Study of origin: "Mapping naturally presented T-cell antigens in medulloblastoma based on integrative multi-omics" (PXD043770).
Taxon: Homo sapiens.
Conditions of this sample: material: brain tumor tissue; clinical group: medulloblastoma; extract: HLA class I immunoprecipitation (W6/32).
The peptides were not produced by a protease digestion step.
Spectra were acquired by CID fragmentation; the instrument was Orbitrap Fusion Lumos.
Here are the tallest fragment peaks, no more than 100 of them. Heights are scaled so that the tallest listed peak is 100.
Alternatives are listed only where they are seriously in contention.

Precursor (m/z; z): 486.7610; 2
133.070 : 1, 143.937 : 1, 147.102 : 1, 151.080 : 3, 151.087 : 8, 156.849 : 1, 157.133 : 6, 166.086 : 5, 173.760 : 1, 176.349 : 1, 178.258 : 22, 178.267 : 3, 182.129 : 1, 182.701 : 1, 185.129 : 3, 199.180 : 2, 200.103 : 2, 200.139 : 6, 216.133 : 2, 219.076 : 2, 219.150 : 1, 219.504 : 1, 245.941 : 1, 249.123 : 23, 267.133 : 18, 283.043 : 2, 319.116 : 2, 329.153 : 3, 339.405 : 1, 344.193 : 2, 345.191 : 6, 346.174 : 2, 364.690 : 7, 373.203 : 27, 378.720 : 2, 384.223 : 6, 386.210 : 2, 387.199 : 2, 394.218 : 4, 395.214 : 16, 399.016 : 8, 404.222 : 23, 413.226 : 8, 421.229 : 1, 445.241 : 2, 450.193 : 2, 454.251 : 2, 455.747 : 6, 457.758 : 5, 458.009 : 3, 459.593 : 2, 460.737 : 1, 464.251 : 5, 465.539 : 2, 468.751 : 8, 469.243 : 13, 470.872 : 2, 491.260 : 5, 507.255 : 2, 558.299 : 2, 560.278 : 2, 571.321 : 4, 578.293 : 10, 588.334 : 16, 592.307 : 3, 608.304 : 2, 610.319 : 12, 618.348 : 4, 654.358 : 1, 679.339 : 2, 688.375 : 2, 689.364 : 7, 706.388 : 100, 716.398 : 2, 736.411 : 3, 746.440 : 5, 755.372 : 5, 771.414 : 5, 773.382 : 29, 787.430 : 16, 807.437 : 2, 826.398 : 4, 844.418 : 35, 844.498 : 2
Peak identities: 706.388 [b7+], 844.418 [y8+], 773.382 [y7+], 404.222 [b8++], 249.123 [y2-H2O+], 267.133 [y2+], 395.214 [b8-H2O++], 610.319 [y6+], 578.293 [b6+], 689.364 [b7-NH3+], 200.139 [b2+], 345.191 [b3-H2O+], 464.251 [y4-H2O+], 166.086 [y1+], 491.260 [b5+], 755.372 [y7-H2O+], 592.307 [y6-H2O+], 216.133 [internal SK], 807.437 [b8+], 688.375 [b7-H2O+], 560.278 [b6-H2O+], 387.199 [y7++], 344.193 [internal GASK], 346.174 [b3-NH3+], 182.129 [b2-H2O+]
Top candidate: KAYGASKTF (confidence 99%)
Error: -0.2 ppm
Matched intensity: 56%
Bonds covered: 7 of 8
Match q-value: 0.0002
Organism: Homo sapiens
Neutral mass: 971.507 Da
Stretches of unproven order: G4-A5